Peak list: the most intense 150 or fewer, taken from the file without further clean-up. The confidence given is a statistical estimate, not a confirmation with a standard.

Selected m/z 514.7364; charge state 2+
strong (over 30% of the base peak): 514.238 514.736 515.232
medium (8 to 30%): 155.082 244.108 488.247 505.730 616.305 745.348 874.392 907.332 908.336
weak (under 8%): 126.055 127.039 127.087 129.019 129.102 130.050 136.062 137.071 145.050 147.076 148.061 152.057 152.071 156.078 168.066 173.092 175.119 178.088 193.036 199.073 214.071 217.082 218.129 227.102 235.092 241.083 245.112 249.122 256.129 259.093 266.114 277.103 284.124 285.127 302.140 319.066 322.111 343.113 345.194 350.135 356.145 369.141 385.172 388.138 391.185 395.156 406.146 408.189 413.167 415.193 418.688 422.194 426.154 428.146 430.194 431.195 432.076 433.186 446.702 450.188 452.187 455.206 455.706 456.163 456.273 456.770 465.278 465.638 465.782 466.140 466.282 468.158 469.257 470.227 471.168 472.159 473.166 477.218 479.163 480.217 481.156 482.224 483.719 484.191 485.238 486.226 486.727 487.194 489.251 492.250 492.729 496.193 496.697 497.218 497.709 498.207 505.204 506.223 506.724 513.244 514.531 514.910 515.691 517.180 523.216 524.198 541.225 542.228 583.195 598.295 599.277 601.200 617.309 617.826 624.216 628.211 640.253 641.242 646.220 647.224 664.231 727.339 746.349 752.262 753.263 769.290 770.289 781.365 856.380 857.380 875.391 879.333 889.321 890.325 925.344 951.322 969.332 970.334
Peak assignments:
127.087 → a2
137.071 → b2-H2O
155.082 → b2
217.082 → y2-H2O
227.102 → internal PE
235.092 → y2
241.083 → internal EE-H2O
256.129 → a3
259.093 → internal EE
266.114 → b3-H2O
284.124 → b3
285.127 → b3 M+1
356.145 → internal PEE
385.172 → a4
395.156 → b4-H2O
413.167 → b4
455.206 → b8 2+
455.706 → b8 2+ M+1
477.218 → y8-H2O 2+
486.226 → y8 2+
486.727 → y8 2+ M+1
488.247 → y4
489.251 → y4 M+1
505.730 → prec-H2O 2+
506.223 → prec-NH3 2+
506.724 → prec-NH3 2+ M+1
514.736 → prec 2+
523.216 → b5-H2O
524.198 → b5-NH3
541.225 → b5
542.228 → b5 M+1
598.295 → y5-H2O
599.277 → y5-NH3
616.305 → y5
617.309 → y5 M+1
727.339 → y6-H2O
745.348 → y6
746.349 → y6 M+1
856.380 → y7-H2O
857.380 → y7-H2O M+1
874.392 → y7
875.391 → y7 M+1
Rank 1: GPEEQPRDT (confidence 0.99)
Modified residues: none
Molecular formula: C41H65N13O18
Calculated mass: 1027.4571 Da
Error: +1.2 ppm
Intensity explained: 36%
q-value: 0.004
Measured neutral mass: 1027.458 Da

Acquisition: Biological source: Homo sapiens. Sample details: strain: A375; material: melanoma cells; extract: MHC class I immunopeptides (mild acid elution); method: Orbitrap Astral, data dependent acquisition. No protease was used to prepare these peptides. Fragmented using HCD.